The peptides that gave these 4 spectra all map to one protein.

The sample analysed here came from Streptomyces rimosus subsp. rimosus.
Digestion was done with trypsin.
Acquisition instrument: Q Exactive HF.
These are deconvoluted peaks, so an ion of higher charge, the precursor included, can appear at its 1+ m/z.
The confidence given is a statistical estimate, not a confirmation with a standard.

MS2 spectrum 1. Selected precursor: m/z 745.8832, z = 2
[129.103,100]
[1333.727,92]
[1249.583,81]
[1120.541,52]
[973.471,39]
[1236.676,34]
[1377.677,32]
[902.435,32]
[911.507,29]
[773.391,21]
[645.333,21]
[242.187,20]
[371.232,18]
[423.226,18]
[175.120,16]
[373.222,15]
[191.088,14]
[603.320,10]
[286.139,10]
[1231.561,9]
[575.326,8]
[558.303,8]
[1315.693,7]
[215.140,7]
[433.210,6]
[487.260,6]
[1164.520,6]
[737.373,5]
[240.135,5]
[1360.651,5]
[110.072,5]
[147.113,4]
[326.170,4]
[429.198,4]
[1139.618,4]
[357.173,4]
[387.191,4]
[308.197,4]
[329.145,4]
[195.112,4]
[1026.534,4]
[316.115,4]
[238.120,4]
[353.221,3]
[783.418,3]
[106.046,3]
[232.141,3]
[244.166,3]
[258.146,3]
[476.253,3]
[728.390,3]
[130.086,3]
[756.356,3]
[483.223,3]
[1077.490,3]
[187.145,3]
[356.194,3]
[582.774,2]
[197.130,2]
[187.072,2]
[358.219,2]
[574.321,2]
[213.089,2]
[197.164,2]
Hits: {"IKEFAEQSANPTR": 0.99}
Fragment ions:
ion	m/z
y1	175.120
int(KE-H2O)	240.135
b2	242.187
int(KE)	258.146
int(AEQ)	329.145
b3-H2O	353.221
y3-NH3	356.194
b3	371.232
y3	373.222
int(KEFA)	476.253
y4	487.260
y5	558.303
y6	645.333
precursor-NH3++	737.373
y7	773.391
y8	902.435
y9	973.471
y10	1120.541
y11-H2O	1231.561
y11	1249.583
y12-NH3	1360.651
y12	1377.677

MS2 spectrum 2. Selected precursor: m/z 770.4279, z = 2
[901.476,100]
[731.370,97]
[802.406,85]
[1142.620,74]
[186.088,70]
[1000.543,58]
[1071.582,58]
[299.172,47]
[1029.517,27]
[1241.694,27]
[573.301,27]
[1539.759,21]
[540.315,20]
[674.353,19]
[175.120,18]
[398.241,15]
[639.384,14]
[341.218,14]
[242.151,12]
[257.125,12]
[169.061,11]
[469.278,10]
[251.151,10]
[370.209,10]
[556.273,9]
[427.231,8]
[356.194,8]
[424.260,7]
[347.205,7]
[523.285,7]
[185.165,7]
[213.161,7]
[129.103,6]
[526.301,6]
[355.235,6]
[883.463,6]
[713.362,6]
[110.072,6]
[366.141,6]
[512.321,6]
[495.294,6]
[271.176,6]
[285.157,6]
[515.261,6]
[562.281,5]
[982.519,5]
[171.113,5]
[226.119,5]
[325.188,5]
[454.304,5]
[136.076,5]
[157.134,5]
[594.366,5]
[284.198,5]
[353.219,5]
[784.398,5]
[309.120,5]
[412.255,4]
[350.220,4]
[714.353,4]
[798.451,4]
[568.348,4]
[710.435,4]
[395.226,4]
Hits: {"GQIVAAVVAGTPETAR": 0.99}
Fragment ions:
ion	m/z
b2-NH3	169.061
int(VA)	171.113
y1	175.120
int(IV-CO)	185.165
b2	186.088
int(IV)	213.161
int(QI)	242.151
a3	271.176
int(IVA)	284.198
b3	299.172
int(QIV)	341.218
y3	347.205
int(IVAA)	355.235
b4	398.241
int(QIVA)	412.255
b5	469.278
a6	512.321
b6-NH3	523.285
b6	540.315
y5-NH3	556.273
y5	573.301
b7	639.384
y6	674.353
y7-H2O	713.362
y7	731.370
y8-H2O	784.398
y8	802.406
y9-H2O	883.463
y9	901.476
y10	1000.543
y11	1071.582
y12	1142.620
y13	1241.694

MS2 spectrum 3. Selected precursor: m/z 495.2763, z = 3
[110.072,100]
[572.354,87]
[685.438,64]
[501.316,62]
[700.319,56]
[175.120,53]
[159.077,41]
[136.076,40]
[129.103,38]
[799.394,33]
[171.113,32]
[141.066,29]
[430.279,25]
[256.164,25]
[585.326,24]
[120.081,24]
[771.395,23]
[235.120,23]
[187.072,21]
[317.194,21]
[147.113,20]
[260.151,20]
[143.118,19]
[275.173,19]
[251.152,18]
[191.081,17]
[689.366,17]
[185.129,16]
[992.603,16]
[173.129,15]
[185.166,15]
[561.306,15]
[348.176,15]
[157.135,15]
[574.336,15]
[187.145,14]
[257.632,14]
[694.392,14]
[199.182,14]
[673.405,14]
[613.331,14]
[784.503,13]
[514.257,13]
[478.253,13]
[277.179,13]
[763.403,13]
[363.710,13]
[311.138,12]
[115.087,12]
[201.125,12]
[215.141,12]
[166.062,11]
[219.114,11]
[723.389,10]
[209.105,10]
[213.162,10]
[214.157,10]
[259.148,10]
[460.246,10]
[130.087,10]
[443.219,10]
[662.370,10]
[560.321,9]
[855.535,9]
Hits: {"GEPHAHAVLAALAAR": 0.99}
Fragment ions:
ion	m/z
imm. H	110.072
int(AV-CO)	143.118
int(LA-CO)	157.135
a2	159.077
int(AV)	171.113
y1	175.120
int(LA)	185.129
int(VL-CO)	185.166
b2	187.072
int(HA)	209.105
int(VL)	213.162
int(PH)	235.120
int(LAA)	256.164
y3	317.194
y4	430.279
int(PHAH)	443.219
y5	501.316
int(PHAHA)	514.257
y6	572.354
y7	685.438
b7	700.319
a8	771.395
y8	784.503
b8	799.394
y10	992.603

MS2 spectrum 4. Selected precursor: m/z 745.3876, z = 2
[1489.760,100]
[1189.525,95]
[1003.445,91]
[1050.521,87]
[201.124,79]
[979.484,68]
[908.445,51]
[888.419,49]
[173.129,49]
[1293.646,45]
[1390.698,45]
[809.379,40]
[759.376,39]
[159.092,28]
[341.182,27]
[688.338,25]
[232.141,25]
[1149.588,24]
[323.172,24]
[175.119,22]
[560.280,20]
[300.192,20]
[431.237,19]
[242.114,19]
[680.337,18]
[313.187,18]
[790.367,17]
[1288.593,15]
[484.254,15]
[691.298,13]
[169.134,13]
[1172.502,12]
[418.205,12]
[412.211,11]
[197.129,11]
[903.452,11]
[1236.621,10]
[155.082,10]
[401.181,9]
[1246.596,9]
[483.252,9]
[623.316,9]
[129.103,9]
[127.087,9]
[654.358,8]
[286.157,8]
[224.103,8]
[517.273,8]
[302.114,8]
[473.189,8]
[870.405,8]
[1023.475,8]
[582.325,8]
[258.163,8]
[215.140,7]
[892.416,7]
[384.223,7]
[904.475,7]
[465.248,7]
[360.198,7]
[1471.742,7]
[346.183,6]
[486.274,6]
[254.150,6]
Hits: {"VPGSVAAVEYVGEGR": 0.99}
Fragment ions:
ion	m/z
a2	169.134
y1	175.119
b2	197.129
int(PGS-H2O)	224.103
y2	232.141
int(PGS)	242.114
b3	254.150
a4	313.187
b4-H2O	323.172
b4	341.182
y4-NH3	401.181
y4	418.205
y5	517.273
b7	582.325
y6	680.337
y7	809.379
y8	908.445
y9	979.484
y10	1050.521
y11	1149.588
y12	1236.621
y13	1293.646
y14	1390.698
precursor	1489.760

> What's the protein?
Xanthine dehydrogenase molybdenum-binding subunit (xdhA2, A0ABY3Z7N3).

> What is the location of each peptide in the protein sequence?
GQIVAAVVAGTPETAR (99-114), GEPHAHAVLAALAAR (245-259), IKEFAEQSANPTR (313-325), VPGSVAAVEYVGEGR (445-459).

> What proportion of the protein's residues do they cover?
The peptides include 59 of the 704 residues of the protein (8%).